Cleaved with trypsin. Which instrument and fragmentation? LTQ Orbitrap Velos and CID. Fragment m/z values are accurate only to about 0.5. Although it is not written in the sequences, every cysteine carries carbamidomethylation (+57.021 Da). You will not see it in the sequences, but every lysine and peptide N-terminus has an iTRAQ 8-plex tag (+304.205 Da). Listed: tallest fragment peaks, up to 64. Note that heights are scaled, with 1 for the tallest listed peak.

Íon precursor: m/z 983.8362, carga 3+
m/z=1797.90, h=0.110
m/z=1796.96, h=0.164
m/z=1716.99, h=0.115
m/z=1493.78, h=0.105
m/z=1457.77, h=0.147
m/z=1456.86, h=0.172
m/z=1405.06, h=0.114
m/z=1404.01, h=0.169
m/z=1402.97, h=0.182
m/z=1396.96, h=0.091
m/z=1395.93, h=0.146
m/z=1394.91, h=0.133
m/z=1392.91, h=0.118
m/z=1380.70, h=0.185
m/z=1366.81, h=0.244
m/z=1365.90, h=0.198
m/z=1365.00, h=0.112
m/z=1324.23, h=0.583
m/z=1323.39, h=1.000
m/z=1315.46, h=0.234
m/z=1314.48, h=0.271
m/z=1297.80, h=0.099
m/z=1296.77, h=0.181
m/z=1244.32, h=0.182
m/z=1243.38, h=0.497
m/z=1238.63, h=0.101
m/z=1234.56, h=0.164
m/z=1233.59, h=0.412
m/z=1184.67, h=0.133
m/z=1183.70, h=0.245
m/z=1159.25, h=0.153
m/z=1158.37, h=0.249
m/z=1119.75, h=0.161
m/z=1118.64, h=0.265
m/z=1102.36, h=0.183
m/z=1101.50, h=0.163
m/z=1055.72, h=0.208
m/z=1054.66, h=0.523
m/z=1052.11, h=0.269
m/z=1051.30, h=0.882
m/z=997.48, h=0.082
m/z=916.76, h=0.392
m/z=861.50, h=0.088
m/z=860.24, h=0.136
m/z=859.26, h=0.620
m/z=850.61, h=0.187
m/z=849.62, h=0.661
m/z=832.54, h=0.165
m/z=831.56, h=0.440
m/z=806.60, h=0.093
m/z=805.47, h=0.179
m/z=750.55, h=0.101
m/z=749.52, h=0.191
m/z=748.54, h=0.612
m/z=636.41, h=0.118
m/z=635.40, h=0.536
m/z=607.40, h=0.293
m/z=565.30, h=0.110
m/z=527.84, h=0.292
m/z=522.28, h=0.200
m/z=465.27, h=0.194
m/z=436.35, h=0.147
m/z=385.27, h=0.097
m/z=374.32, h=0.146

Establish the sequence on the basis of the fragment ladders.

Precursor: m/z 983.8362; charge: 3+; neutral mass: 2948.487 Da.

Beginning at water plus a proton (19.018), read the y ions from the C-terminus:
y? 436.35: +417.33 = an unresolved gap
y? 565.30: +128.95 = E
y? 997.48: +432.18 = K(+304.21)
y? 1054.66: +57.18 = G
y? 1183.70: +129.04 = E
y? 1296.77: +113.07 = L/I
y? 1456.86: +160.09 = C(+57.02)
y? 1716.99: +260.13 = a gap that could be E + M, or F + L/I, or L/I + M(+15.99), or P + Y
MH+ - last y ion: 1232.50 = an unresolved gap

In the b series, reading runs from the N-terminus and begins at a proton (1.007):
b1 465.27: +464.26 = C(+57.02) with the terminal +304.21
b2 522.28: +57.01 = G
b3 635.40: +113.12 = L/I
b4 748.54: +113.14 = L/I
b5 849.62: +101.08 = T
b? 1118.64: +269.02 = a gap that could be L/I + R
b? 1233.59: +114.95 = D
b? 1380.70: +147.11 = F
b? 1493.78: +113.08 = L/I

Result: CGLLT[269.02 Da]DFLCLEGKE[417.33 Da], incomplete where a mass is shown. Mass does not tell L from I, so L stands for either.

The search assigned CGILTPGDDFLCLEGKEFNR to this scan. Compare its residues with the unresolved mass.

PGD accounts for the 269.02 gap (calc. 269.101).
FNR accounts for the 417.33 gap (calc. 417.212).
Total: 2948.499 Da calculated, 2948.487 Da from the precursor.

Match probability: 99%
Peak labels: 436.35 is y3 +FNR | 565.30 is y4 +E | 997.48 is y5 +K | 1054.66 is y6 +G | 527.84 is y6(2+) | 1183.70 is y7 +E | 1296.77 is y8 +L | 1456.86 is y9 +C | 1716.99 is y11 +FL | 859.26 is y11(2+) | 916.76 is y12(2+) +D | 1051.30 is y15(2+) +PGD | 1101.50 is y16(2+) +T | 1158.37 is y17(2+) +L | 1243.38 is y19(2+) +GI | 465.27 is b1 +C | 522.28 is b2 +G | 635.40 is b3 +I | 748.54 is b4 +L | 849.62 is b5 +T | 1118.64 is b8 +PGD | 1233.59 is b9 +D | 1380.70 is b10 +F | 1493.78 is b11 +L | 831.56 is b5-H2O | 607.40 is a3 | 636.41 is b3 M+1 | 749.52 is b4 M+1 | 832.54 is b5-H2O M+1 | 850.61 is b5 M+1 | 1055.72 is y6 M+1 | 1119.75 is b8 M+1 | 1184.67 is y7 M+1 | 1234.56 is b9 M+1 | 1297.80 is y8 M+1 | 1457.77 is y9 M+1